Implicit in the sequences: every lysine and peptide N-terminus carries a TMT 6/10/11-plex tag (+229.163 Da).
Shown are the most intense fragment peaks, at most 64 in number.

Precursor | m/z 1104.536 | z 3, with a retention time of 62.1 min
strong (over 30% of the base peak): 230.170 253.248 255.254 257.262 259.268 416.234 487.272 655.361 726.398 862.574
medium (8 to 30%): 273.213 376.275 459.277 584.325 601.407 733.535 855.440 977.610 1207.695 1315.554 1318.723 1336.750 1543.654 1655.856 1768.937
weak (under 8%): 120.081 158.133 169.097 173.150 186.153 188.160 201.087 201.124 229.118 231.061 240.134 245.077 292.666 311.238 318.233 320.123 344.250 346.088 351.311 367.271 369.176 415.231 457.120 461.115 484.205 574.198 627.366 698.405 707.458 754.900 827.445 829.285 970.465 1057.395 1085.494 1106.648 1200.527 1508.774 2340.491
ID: ADAPAAEDDDDLDLFGDETEDEKK (secure, 99%)
Mods: only the fixed ones
Elemental formula: C132[13C]12H222N29[15N]3O56
Calculated monoisotopic mass: 3310.5821 Da
Matched intensity: 62%
Bond coverage: 20 of 23
Protein match: Translation elongation factor EF1B beta/delta subunit guanine nucleotide exchange domain-containing protein (KIW84_020638, A0A9D4Y628)
Taxon: Pisum sativum
Observed mass: 3310.586 Da
Peak annotations: 120.08 -> imm(F) | 169.10 -> internal AP | 201.09 -> internal AE | 201.12 -> internal DL-CO | 229.12 -> internal DL | 230.17 -> intact tag | 231.06 -> internal DD | 240.13 -> internal APA | 245.08 -> internal ED | 273.21 -> a1 | 320.12 -> internal FGD | 346.09 -> internal DDD | 367.27 -> y2++ | 369.18 -> internal PAAE | 376.28 -> y1 | 416.23 -> b2 | 459.28 -> a3 | 461.12 -> internal DDDD | 484.21 -> internal PAAED | 487.27 -> b3 | 584.33 -> b4 | 627.37 -> a5 | 655.36 -> b5 | 698.41 -> a6 | 726.40 -> b6 | 733.54 -> y2 | 754.90 -> y9++ | 827.45 -> a7 | 855.44 -> b7 | 862.57 -> y3 | 970.47 -> b8 | 977.61 -> y4 | 1085.49 -> b9 | 1106.65 -> y5 | 1200.53 -> b10 | 1207.70 -> y6 | 1315.55 -> b11 | 1318.72 -> y7-H2O | 1336.75 -> y7 | 1508.77 -> y9 | 1543.65 -> b13 | 1655.86 -> y10 | 1768.94 -> y11

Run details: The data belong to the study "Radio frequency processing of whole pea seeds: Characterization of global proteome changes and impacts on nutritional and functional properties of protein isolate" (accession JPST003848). Sample: Lathyrus oleraceus subsp. oleraceus. Experimental condition: material: seed protein isolate. Peptides were produced with trypsin as the protease. Instrument for these spectra: Q Exactive.